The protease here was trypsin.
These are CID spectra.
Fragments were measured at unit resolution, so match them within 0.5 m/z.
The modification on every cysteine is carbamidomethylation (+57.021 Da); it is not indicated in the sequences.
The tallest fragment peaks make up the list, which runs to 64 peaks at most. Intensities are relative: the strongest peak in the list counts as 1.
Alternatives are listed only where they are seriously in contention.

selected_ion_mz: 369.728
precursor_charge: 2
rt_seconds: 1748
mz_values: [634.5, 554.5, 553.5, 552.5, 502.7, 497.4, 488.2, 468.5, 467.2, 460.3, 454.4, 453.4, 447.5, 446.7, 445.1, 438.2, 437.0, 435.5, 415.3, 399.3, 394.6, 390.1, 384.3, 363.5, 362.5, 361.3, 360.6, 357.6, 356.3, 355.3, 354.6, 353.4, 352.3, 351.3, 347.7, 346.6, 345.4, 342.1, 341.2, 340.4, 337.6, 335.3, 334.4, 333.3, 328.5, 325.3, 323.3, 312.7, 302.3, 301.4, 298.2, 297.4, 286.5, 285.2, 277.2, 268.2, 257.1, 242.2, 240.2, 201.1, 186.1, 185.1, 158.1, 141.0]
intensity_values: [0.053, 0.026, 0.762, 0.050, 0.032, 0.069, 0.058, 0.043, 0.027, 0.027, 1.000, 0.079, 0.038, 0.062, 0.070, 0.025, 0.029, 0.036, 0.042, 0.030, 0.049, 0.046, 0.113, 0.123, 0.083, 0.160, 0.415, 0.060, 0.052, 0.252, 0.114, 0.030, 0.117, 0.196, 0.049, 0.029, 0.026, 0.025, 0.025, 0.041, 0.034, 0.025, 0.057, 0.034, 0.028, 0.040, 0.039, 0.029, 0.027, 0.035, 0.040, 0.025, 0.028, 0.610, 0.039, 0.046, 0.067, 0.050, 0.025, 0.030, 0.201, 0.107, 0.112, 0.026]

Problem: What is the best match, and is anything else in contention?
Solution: NAVVIGR[Label:13C(6)15N(4)] (99%)

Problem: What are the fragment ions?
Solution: a2 at 158.1, y1 at 185.1, b2 at 186.1, y2 at 242.2, b3-NH3 at 268.2, b3 at 285.2, y3 at 355.3, parent-H2O++ at 360.6, b4 at 384.3, y4 at 454.4, b5 at 497.4, y5 at 553.5